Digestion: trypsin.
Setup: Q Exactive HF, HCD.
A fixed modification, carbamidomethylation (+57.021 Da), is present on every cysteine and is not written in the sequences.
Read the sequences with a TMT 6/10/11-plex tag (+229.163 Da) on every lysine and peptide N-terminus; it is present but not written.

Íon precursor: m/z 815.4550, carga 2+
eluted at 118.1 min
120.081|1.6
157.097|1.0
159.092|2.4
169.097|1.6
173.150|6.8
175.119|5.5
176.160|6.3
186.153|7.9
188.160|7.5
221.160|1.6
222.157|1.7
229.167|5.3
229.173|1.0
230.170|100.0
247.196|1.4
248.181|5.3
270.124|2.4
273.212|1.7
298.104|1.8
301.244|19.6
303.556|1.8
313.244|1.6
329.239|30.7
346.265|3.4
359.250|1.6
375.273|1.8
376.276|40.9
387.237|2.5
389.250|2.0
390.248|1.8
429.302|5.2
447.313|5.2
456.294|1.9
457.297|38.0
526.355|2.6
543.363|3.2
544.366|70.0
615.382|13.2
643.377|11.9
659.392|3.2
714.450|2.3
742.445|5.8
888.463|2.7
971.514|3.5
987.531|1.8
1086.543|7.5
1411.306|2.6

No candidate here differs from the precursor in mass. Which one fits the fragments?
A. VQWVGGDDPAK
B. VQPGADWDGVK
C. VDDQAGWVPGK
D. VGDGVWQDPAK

Answer: A
Match counts for b and y ions: 12 for A, 3 for B, 2 for C and 7 for D.

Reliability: 99%
Peak annotations: 376.276 y1, 447.313 y2, 544.366 y3, 659.392 y4, 888.463 y7, 987.531 y8, 329.239 b1, 457.297 b2, 643.377 b3, 742.445 b4, 971.514 b7, 1086.543 b8, 359.250 y1-NH3, 526.355 y3-H2O, 301.244 a1, 429.302 a2, 615.382 a3, 714.450 a4, 157.097 internal VG, 169.097 internal PA, 159.092 immonium W, 230.170 tag ion